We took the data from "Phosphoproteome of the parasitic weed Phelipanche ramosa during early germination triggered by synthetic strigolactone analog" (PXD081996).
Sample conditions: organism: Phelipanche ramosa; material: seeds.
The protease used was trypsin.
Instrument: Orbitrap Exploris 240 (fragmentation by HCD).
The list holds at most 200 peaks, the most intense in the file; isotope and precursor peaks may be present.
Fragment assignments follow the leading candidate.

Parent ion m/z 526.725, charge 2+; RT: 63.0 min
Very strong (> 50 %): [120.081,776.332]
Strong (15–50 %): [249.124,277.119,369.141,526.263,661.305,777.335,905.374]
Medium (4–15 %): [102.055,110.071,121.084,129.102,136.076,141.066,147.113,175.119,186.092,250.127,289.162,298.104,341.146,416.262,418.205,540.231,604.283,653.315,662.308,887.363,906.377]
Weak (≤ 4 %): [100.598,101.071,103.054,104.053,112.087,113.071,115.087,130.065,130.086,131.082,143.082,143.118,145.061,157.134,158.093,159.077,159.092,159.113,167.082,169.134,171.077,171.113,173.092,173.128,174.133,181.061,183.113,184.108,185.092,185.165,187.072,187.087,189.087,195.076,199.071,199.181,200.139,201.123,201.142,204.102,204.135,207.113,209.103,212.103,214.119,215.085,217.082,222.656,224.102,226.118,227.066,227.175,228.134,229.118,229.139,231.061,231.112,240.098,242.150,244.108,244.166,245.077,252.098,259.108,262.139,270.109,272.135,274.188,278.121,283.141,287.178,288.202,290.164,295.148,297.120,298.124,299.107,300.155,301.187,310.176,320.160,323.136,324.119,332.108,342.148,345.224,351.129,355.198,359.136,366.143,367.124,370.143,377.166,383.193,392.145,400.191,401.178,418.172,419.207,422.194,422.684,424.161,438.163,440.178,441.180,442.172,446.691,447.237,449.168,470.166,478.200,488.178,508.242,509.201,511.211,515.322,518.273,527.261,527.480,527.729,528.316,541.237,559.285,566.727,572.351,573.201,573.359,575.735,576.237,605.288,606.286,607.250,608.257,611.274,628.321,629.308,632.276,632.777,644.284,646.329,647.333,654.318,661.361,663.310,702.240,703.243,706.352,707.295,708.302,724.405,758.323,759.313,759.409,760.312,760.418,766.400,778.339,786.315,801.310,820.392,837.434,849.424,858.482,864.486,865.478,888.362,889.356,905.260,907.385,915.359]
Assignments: -
Best match: no peptide assigned